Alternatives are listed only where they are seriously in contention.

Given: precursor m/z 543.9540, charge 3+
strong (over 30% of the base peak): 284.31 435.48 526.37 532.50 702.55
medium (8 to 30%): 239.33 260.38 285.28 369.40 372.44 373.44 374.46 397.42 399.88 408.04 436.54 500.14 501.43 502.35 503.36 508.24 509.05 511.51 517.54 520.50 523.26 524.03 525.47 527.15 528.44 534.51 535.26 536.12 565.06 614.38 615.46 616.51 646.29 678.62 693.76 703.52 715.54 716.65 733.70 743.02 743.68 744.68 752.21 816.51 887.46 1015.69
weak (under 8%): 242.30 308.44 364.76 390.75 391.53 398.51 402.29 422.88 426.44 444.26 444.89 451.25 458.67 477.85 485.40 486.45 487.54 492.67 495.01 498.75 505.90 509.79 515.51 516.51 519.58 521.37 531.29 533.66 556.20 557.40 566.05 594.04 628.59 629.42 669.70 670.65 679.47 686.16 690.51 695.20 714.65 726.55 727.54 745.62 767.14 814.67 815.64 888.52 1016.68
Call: LEQDQTTAQLQVQK (0.99)
Molecular formula: C68H116N20O26
Calculated monoisotopic mass: 1628.8370 Da
Matched intensity: 28%
Backbone bonds with an ion: 9 of 13
From protein: Microtubule-actin cross-linking factor 1, isoforms 6/7 (Macf1, Q69ZZ9)
Position in protein: 1624-1637
Protein's organism: Mus musculus
Fragment ions: 372.44 = y6++; 374.46 = y3; 408.04 = y7++; 435.48 = b8-H2O++; 486.45 = b4; 502.35 = y4; 503.36 = y4 iso1; 509.05 = y9++; 565.06 = b10++; 614.38 = b5; 615.46 = y5; 616.51 = y5 iso1; 678.62 = b12++; 715.54 = b6; 733.70 = b13-H2O++; 743.68 = y6; 814.67 = y7; 815.64 = y7 iso1; 816.51 = b7; 887.46 = b8; 888.52 = b8 iso1; 1015.69 = b9

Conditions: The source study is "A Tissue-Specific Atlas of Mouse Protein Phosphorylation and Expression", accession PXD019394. Sample from Mus musculus. Experimental condition: run type: fraction series; material: brain; extract: whole proteome, in-gel tryptic digest; fraction: 1. The proteins underwent trypsin digestion. Spectra were recorded on LTQ Orbitrap using CID fragmentation. Expect fragment mass errors of up to 0.5 m/z.